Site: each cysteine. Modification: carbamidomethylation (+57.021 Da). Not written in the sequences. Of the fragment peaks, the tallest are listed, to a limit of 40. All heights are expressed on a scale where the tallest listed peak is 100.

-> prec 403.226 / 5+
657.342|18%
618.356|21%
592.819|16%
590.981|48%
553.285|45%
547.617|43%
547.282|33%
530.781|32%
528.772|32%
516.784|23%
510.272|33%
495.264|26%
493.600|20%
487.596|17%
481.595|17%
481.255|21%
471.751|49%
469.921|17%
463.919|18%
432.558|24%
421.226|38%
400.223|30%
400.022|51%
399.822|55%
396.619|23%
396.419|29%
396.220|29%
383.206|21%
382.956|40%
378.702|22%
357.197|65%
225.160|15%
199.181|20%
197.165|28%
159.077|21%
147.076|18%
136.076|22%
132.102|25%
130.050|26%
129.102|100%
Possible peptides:
- KILESKEKNTQGPRMPR (prob. 99%)
PTMs: none; Molecular formula: C85H150N28O26S; Intensity explained: 40%; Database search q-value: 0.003; Protein: GTP-binding protein 4 (GTPBP4, Q9BZE4); Taxon: Homo sapiens; Precursor neutral mass: 2011.094 Da; Peptide ends: one end was not made by the enzyme
Fragment ions: 225.16 b2-NH3, 357.20 y6^2+, 399.82 precursor-NH3^5+, 400.02 precursor-NH3^5+ iso1, 400.22 precursor-NH3^5+ iso2, 421.23 y7^2+, 471.75 y8^2+, 510.27 y13^3+, 528.77 y9^2+, 553.29 y14^3+, 590.98 y15^3+, 592.82 y10^2+, 657.34 y11^2+

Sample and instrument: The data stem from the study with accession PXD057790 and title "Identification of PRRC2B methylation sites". Source organism: Homo sapiens. The sample: strain: HEK 293T; extract: chymotrypsin digest. Cleavage enzyme: chymotrypsin. Recorded with HCD fragmentation (instrument: Q Exactive).